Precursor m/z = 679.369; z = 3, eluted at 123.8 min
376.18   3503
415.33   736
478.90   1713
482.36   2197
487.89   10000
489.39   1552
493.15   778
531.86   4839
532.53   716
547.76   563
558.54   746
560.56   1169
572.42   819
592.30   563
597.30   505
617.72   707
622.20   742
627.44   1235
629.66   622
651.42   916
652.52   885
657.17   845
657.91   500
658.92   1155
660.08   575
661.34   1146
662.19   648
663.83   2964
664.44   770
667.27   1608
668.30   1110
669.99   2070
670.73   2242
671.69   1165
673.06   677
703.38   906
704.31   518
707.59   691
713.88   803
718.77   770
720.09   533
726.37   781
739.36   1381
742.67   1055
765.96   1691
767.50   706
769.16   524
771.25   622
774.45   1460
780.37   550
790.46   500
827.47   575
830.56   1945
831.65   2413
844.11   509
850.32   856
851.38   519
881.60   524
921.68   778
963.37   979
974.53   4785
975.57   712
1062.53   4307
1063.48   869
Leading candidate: [+229.1629]-TQFEDLVPSPTSEK[+229.1629]
Assignment confidence: secure
Formula: C85[13C]8H148N18[15N]2O30 | Monoisotopic mass: 2035.0879 Da | Intensity explained: 42% | Bonds covered: 7 of 13 | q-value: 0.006 | From protein: Dystrobrevin alpha (DTNA, Q9Y4J8)
Annotated peaks: 376.18: y(1); 478.90: y(7)-H2O 2+; 487.89: y(7) 2+; 531.86: b(7) 2+; 592.30: y(3); 651.42: y(10) 2+; 713.88: b(11)-H2O 2+; 790.46: y(5); 850.32: b(5); 851.38: b(5) M+1; 963.37: b(6); 974.53: y(7); 975.57: y(7) M+1; 1062.53: b(7); 1063.48: b(7) M+1

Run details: Organism of origin: Homo sapiens. Protein cleavage by trypsin. Instrument: Orbitrap Fusion; fragmentation: CID. Fragment masses are of low resolution, good to about 0.5 m/z.